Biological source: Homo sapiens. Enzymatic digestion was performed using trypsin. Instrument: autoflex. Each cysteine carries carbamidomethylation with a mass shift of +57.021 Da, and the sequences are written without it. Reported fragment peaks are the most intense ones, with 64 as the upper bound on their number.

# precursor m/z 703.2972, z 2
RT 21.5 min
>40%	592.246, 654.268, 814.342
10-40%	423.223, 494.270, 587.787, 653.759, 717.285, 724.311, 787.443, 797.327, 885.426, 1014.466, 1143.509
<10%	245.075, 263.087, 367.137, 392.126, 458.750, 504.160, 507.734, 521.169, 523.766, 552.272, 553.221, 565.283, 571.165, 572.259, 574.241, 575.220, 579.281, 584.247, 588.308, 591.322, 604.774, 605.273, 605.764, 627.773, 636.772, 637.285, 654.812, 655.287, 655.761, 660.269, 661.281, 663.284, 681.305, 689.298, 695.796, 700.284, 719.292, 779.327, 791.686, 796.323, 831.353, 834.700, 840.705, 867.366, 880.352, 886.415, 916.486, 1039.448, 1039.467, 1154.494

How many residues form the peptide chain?
12 amino acid residues.

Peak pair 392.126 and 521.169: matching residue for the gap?
The peaks are 129.043 apart, matching glutamate (E) with residue mass 129.043.

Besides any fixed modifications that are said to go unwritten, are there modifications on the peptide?
Yes, modified as follows: phosphorylation on S3.

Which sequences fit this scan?
AKS(+79.97)PQPPVEEED
Match confidence: 99%
Next best: nothing close

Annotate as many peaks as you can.
y2 at 263.087, y3 at 392.126, y4 at 521.169, y6 at 717.285, y7 at 814.342, y9 at 1039.467, b3 at 367.137, b5 at 592.246, b6 at 689.298, b8 at 885.426, b9 at 1014.466, b9(2+) at 507.734, b10 at 1143.509, b10(2+) at 572.259, b11(2+) at 636.772, y2-H2O at 245.075, y7-H2O at 796.323, b5-H3PO4 at 494.270, b5-H2O at 574.241, b5-NH3 at 575.220, b6-H3PO4 at 591.322, b8-H3PO4 at 787.443, b9-H3PO4 at 916.486, b9-H3PO4(2+) at 458.750, b11-H3PO4(2+) at 587.787, b11-H2O(2+) at 627.773, int(PPVE) at 423.223, int(PPVEEE) at 681.305

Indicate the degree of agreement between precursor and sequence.
Calculated m/z: 703.2978; error: -0.8 ppm.